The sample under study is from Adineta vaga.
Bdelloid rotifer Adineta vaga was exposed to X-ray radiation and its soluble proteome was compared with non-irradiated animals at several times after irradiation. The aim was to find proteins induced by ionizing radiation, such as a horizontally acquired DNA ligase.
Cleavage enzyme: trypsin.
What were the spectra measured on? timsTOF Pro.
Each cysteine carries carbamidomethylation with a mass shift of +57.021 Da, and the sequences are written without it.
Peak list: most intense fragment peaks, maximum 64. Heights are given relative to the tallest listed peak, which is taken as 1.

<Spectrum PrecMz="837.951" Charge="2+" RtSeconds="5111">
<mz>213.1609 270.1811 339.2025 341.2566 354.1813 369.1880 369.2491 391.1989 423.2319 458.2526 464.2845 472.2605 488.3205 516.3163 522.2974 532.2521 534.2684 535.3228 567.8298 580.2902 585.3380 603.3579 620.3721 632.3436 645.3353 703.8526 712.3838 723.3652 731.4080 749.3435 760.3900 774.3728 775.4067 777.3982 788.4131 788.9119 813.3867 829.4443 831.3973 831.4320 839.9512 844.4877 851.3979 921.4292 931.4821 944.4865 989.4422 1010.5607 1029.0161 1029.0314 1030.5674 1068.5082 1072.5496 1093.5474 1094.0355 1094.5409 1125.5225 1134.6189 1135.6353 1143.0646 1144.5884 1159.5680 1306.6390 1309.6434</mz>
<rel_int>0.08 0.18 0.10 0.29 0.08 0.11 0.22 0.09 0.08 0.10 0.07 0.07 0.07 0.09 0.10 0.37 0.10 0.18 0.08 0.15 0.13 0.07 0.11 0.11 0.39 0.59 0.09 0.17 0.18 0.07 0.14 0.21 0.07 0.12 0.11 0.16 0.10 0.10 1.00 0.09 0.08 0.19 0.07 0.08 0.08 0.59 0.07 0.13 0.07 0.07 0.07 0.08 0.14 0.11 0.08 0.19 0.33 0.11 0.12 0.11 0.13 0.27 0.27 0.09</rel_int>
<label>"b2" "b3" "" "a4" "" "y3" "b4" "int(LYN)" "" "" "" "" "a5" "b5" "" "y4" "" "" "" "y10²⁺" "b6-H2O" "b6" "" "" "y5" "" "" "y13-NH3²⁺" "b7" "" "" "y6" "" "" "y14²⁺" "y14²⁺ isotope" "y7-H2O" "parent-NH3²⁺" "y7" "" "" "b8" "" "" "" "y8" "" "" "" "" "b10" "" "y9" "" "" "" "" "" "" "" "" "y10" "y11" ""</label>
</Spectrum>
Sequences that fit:
#1 VLGVFSQIGELYNVH 99%
Modifications: none; Molecular formula: C78H119N19O22; Intensity explained: 57%; Bonds covered: 12 of 14; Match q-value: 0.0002; Peptide ends: one end was not made by the enzyme; Order not fixed by the main ion series: N13-H15